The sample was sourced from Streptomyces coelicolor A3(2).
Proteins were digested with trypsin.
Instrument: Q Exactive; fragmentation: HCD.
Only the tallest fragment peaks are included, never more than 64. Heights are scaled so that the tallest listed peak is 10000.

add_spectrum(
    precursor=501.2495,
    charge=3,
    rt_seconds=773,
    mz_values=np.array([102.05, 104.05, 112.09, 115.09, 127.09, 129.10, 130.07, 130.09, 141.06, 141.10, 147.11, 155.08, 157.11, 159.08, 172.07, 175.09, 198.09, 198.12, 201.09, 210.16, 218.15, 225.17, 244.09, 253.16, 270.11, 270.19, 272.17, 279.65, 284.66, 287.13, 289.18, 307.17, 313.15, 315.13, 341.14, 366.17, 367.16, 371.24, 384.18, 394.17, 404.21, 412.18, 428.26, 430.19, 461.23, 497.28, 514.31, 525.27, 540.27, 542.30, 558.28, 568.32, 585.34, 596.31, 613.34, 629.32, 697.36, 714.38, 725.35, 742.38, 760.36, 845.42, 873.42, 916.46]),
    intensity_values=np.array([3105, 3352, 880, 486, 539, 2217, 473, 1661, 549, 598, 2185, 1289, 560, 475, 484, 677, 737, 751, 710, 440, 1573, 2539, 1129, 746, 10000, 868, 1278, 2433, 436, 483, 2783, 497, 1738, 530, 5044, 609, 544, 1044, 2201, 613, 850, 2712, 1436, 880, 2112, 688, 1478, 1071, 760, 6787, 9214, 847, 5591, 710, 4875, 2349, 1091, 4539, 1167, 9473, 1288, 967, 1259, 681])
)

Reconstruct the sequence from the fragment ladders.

The precursor m/z of 501.2495 at charge 3+ translates to a neutral mass of 1500.727 Da.

y series (read from the C-terminus; start 19.018, water plus a proton):
y1 147.11: +128.09 = K
y2 218.15: +71.04 = A
y3 289.18: +71.03 = A
y4 404.21: +115.03 = D
y5 461.23: +57.02 = G
y6 558.28: +97.05 = P
y7 629.32: +71.04 = A
y8 760.36: +131.04 = M
MH+ - last y ion: 741.37 = a gap, not read here

b ladder as read from the N-terminus, with a proton (1.007) as the base:
b2 270.19: +269.18 = a mass that would fit L/I + R
b3 371.24: +101.05 = T
b4 428.26: +57.02 = G
b5 542.30: +114.04 = N
b6 613.34: +71.04 = A
b7 742.38: +129.04 = E
b8 873.42: +131.04 = M

Partial sequence: (269.18 Da)TGNAEMAPGDAAK.

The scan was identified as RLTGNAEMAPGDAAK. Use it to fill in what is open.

269.18 = RL (calculated 269.185)
Total: 1500.735 Da calculated, 1500.727 Da from the precursor.

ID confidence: 99%
Ion assignments:
102.05  E immonium
104.05  M immonium
112.09  R-NH3 immonium
127.09  b(2)-NH3^2
129.10  y(1)-H2O
130.09  y(1)-NH3
141.06  internal-TG-H2O
147.11  y(1)
155.08  internal-PG
159.08  internal-TG
172.07  internal-GN
201.09  internal-AE
218.15  y(2)
244.09  internal-GDA
253.16  b(2)-NH3
270.11  internal-PGD
270.19  b(2)
279.65  y(6)^2
289.18  y(3)
307.17  b(6)^2
315.13  internal-NAE
341.14  internal-APGD
371.24  b(3)
404.21  y(4)
412.18  internal-PGDAA
428.26  b(4)
461.23  y(5)
514.31  a(5)
525.27  b(5)-NH3
540.27  y(6)-H2O
542.30  b(5)
558.28  y(6)
585.34  a(6)
596.31  b(6)-NH3
613.34  b(6)
629.32  y(7)
714.38  a(7)
725.35  b(7)-NH3
742.38  b(7)
760.36  y(8)
845.42  a(8)
873.42  b(8)